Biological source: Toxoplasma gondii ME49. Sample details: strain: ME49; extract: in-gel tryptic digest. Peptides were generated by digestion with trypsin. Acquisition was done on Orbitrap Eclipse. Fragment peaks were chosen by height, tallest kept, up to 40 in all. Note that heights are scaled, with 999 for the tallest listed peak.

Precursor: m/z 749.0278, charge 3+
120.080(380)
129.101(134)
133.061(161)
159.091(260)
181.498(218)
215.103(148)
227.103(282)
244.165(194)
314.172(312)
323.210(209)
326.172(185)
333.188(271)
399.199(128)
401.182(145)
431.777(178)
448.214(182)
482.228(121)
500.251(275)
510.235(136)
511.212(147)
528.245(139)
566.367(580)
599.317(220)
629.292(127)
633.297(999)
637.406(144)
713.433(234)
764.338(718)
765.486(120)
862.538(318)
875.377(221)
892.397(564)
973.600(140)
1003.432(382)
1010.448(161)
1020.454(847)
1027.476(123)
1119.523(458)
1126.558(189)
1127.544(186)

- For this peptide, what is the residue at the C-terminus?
  That is arginine (R).

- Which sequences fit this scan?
  VDVWVEGAGNVVQQMGQDASR
Reliability: almost certain

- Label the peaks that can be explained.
  159.091 [imm. W] | 215.103 [b2] | 314.172 [b3] | 333.188 [y3] | 401.182 [int. DVW] | 448.214 [y4] | 500.251 [b4] | 599.317 [b5] | 633.297 [y6] | 764.338 [y7] | 875.377 [y8-NH3] | 892.397 [y8] | 1003.432 [y9-NH3] | 1010.448 [b10-NH3] | 1020.454 [y9] | 1027.476 [b10] | 1119.523 [y10] | 1126.558 [b11]

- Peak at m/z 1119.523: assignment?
  The signal at m/z 1119.523 is annotated y10: the last 10 residues (VQQMGQDASR), charge 1+.

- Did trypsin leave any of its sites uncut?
  It has none.